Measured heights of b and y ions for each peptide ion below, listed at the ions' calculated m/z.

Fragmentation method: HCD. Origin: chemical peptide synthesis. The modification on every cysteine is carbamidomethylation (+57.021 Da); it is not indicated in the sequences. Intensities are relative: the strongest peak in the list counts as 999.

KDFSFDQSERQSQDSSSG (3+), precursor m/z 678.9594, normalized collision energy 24
(163.071,742) (y2)
(244.129,27) (b2)
(250.103,167) (y3)
(337.135,38) (y4)
(391.198,14) (b3)
(434.695,39) (b7²⁺)
(452.162,43) (y5)
(478.211,41) (b8²⁺)
(542.733,13) (b9²⁺)
(580.221,14) (y6)
(584.247,52) (y11²⁺)
(620.783,93) (b10²⁺)
(625.298,47) (b5)
(648.277,215) (y12²⁺)
(684.813,161) (b11²⁺)
(728.329,206) (b12²⁺)
(740.325,94) (b6)
(792.358,436) (b13²⁺)
(849.871,713) (b14²⁺)
(868.384,30) (b7)
(893.387,765) (b15²⁺)
(936.903,999) (b16²⁺)
(955.416,13) (b8)
(980.419,32) (b17²⁺)

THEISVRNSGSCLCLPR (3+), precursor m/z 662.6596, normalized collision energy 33
(175.119,76) (y1)
(239.114,382) (b2)
(272.172,68) (y2)
(368.156,140) (b3)
(385.256,17) (y3)
(481.241,15) (b4)
(545.286,37) (y4)
(658.370,26) (y5)
(709.853,56) (y12²⁺)
(753.369,189) (y13²⁺)
(809.911,445) (y14²⁺)
(818.401,24) (y6)
(874.433,999) (y15²⁺)
(1049.487,29) (y9)

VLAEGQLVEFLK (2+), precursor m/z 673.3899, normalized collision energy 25
(147.113,72) (y1)
(213.160,659) (b2)
(260.197,50) (y2)
(284.197,218) (b3)
(407.265,85) (y3)
(413.239,125) (b4)
(467.274,5) (y8²⁺)
(470.261,18) (b5)
(531.795,25) (y9²⁺)
(536.308,180) (y4)
(567.314,210) (y10²⁺)
(598.320,44) (b6)
(623.856,132) (y11²⁺)
(635.376,147) (y5)
(711.404,57) (b7)
(748.460,135) (y6)
(810.472,37) (b8)
(876.519,83) (y7)
(933.540,497) (y8)
(939.515,31) (b9)
(1062.583,346) (y9)
(1086.583,25) (b10)
(1133.620,999) (y10)
(1199.667,21) (b11)
(1246.704,42) (y11)

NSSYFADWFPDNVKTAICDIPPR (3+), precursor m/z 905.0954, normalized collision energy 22
(202.082,333) (b2)
(289.114,126) (b3)
(369.224,223) (y3)
(482.309,133) (y4)
(585.819,127) (y10²⁺)
(599.246,130) (b5)
(757.366,115) (y6)
(798.414,999) (y14²⁺)
(870.450,231) (y7)
(871.948,685) (y15²⁺)
(964.988,427) (y16²⁺)
(971.389,122) (b8)
(1022.501,751) (y17²⁺)
(1058.020,974) (y18²⁺)
(1118.458,140) (b9)
(1131.554,691) (y19²⁺)
(1213.086,270) (y20²⁺)
(1256.602,502) (y21²⁺)

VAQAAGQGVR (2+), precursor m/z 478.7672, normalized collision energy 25
(171.113,295) (b2)
(175.119,111) (y1)
(299.171,442) (b3)
(331.209,200) (y3)
(370.208,266) (b4)
(393.714,577) (y8²⁺)
(429.233,262) (y9²⁺)
(441.246,181) (b5)
(459.267,47) (y4)
(516.289,752) (y5)
(587.326,732) (y6)
(658.363,999) (y7)
(786.422,308) (y8)
(857.459,94) (y9)

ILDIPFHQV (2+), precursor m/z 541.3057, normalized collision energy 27
(227.175,315) (b2)
(246.145,12) (y2)
(314.166,12) (y5²⁺)
(342.202,607) (b3)
(370.708,8) (y6²⁺)
(383.204,129) (y3)
(455.286,51) (b4)
(482.766,3) (b8²⁺)
(484.764,10) (y8²⁺)
(530.272,29) (y4)
(552.339,3) (b5)
(627.325,999) (y5)
(740.409,180) (y6)
(836.466,6) (b7)
(855.436,707) (y7)
(968.520,181) (y8)

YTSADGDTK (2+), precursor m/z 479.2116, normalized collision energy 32
(147.113,157) (y1)
(248.160,491) (y2)
(265.118,143) (b2)
(420.209,198) (y4)
(535.236,174) (y5)
(606.273,161) (y6)
(693.305,999) (y7)
(794.353,549) (y8)

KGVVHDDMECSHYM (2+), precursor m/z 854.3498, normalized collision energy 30
(186.124,35) (b2)
(285.192,189) (b3)
(313.122,238) (y2)
(384.261,399) (b4)
(450.181,272) (y3)
(506.232,49) (b9²⁺)
(521.319,271) (b5)
(537.213,74) (y4)
(586.247,87) (b10²⁺)
(629.763,110) (b11²⁺)
(636.346,155) (b6)
(662.723,197) (y10²⁺)
(697.243,148) (y5)
(698.293,999) (b12²⁺)
(712.257,97) (y11²⁺)
(751.373,164) (b7)
(779.824,556) (b13²⁺)
(826.286,47) (y6)
(882.414,79) (b8)
(957.326,106) (y7)
(1011.456,145) (b9)
(1072.353,123) (y8)
(1171.487,114) (b10)
(1187.380,176) (y9)
(1258.519,302) (b11)
(1324.439,255) (y10)
(1395.578,34) (b12)
(1423.508,56) (y11)

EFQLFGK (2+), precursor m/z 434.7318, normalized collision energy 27
(147.113,286) (y1)
(204.134,888) (y2)
(351.203,999) (y3)
(370.211,177) (y6²⁺)
(464.287,697) (y4)
(592.345,330) (y5)

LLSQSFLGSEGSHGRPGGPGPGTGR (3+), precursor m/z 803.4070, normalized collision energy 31
(175.119,30) (y1)
(227.175,240) (b2)
(314.207,58) (b3)
(442.266,26) (b4)
(529.298,25) (b5)
(533.281,76) (y12²⁺)
(601.810,71) (y13²⁺)
(645.327,23) (y14²⁺)
(673.837,198) (y15²⁺)
(676.366,24) (b6)
(738.359,82) (y16²⁺)
(781.875,236) (y17²⁺)
(810.385,999) (y18²⁺)
(852.432,76) (y10)
(866.927,634) (y19²⁺)
(940.462,401) (y20²⁺)
(983.978,678) (y21²⁺)
(1048.007,152) (y22²⁺)
(1091.523,569) (y23²⁺)
(1148.065,38) (y24²⁺)

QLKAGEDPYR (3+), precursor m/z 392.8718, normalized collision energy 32
(175.119,249) (y1)
(218.121,269) (y3²⁺)
(242.150,7) (b2)
(275.635,11) (y4²⁺)
(338.182,295) (y2)
(370.245,6) (b3)
(435.235,999) (y3)
(468.233,25) (y8²⁺)
(498.303,5) (b5)
(550.262,66) (y4)
(627.346,9) (b6)
(679.305,10) (y5)
(736.326,49) (y6)
(807.363,66) (y7)
(935.458,4) (y8)

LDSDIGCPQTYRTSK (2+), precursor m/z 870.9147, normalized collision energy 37
(147.113,63) (y1)
(229.118,267) (b2)
(316.150,54) (b3)
(431.177,318) (b4)
(490.762,57) (y8²⁺)
(654.357,72) (y5)
(755.405,77) (y6)
(980.516,999) (y8)
(1140.547,152) (y9)
(1197.568,656) (y10)
(1310.652,67) (y11)